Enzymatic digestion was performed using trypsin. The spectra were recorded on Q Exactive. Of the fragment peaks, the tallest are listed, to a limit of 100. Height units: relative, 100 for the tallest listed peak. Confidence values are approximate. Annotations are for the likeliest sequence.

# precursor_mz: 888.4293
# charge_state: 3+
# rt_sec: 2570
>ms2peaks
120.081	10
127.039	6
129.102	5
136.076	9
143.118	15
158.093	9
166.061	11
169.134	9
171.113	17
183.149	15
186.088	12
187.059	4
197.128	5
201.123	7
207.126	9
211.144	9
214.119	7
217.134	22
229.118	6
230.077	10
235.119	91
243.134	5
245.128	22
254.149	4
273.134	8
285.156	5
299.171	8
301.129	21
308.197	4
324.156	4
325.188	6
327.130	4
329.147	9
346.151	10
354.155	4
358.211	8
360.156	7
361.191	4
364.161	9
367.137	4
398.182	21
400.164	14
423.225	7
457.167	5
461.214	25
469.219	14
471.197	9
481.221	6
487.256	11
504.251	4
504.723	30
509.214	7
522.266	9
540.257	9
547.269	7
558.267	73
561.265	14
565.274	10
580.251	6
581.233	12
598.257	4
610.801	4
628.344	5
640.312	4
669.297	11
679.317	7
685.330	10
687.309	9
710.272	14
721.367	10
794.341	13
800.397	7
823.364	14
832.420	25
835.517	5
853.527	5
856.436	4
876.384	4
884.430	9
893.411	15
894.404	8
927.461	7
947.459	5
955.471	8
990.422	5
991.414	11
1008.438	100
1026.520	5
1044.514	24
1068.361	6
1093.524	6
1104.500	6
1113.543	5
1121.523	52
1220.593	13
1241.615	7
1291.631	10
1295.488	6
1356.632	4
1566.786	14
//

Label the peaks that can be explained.
1008.44,b(9)
235.12,int(PH)
558.27,y(5)
1121.52,b(10)
504.72,b(9)++
461.21,y(4)
1044.51,y(9)
245.13,int(PF)
217.13,int(PF-CO)
301.13,int(HY)
398.18,int(PHY)
171.11,int(VA)
893.41,b(8)
143.12,int(VA-CO)
561.27,b(10)++
469.22,int(PHYA)
794.34,b(7)
1220.59,b(11)
186.09,b(2)
991.41,b(9)-NH3
487.26,int(PFIE)
669.30,y(6)-H2O
120.08,Imm-F
230.08,int(ND)
565.27,b(5)
346.15,int(EPH-H2O)
1291.63,b(12)
721.37,int(PFIEPH)
329.15,int(NDV)
687.31,y(6)
158.09,a(2)
136.08,Imm-Y
207.13,int(PH-CO)
364.16,int(EPH)
358.21,int(PFI)
273.13,int(HY-CO)
299.17,b(3)
201.12,int(DI-CO)
679.32,b(6)
360.16,int(DPF)
800.40,y(7)
214.12,int(VN)
1093.52,b(20)-NH3++
229.12,int(DI)
1104.50,b(10)-NH3
243.13,int(IE)
990.42,b(9)-H2O
285.16,int(AVN)
947.46,y(8)
324.16,y(3)
367.14,int(HND)
327.13,int(NDP)
876.38,b(8)-NH3
610.80,b(11)++

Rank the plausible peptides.
NAIEHNDVDIVAVNDPFIEPHYAA
Match probability: 0.99
Other candidates: none close

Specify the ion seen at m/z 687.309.
Peak m/z 687.309 -> y(6): the last 6 residues (EPHYAA), charge 1+.

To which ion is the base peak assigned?
At m/z 1008.438 the ion is b(9), which denotes the first 9 residues (NAIEHNDVD), charge 1+.

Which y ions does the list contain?
y3, y4, y5, y6, y7, y8 and y9.